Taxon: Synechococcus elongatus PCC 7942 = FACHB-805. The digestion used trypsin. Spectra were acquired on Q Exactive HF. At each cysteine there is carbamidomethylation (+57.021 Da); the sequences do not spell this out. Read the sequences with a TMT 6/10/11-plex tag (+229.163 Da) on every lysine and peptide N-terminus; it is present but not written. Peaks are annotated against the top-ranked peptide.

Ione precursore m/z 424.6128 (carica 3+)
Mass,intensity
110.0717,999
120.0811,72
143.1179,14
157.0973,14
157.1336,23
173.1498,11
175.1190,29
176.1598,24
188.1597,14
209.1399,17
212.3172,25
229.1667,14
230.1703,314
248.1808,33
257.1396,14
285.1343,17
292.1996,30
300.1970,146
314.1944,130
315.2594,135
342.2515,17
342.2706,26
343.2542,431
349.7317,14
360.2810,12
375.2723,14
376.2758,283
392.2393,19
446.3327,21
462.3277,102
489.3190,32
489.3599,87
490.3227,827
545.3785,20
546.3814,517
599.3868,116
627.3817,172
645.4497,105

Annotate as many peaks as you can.
| m/z | ion |
|---|---|
| 376.2758 | y1+ |
| 489.3599 | y2+ |
| 546.3814 | y3+ |
| 645.4497 | y4+ |
| 343.2542 | b1+ |
| 490.3227 | b2+ |
| 627.3817 | b3+ |
| 314.1944 | b3++ |
| 392.2393 | b5++ |
| 315.2594 | a1+ |
| 462.3277 | a2+ |
| 599.3868 | a3+ |
| 157.0973 | internal VG |
| 257.1396 | internal FH-CO |
| 285.1343 | internal FH |
| 110.0717 | immonium H |
| 120.0811 | immonium F |
| 230.1703 | intact tag |

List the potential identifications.
IFHVGLK, secure

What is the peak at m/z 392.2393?
For m/z 392.2393, the assignment is b5++: the first 5 residues (IFHVG), charge 2+.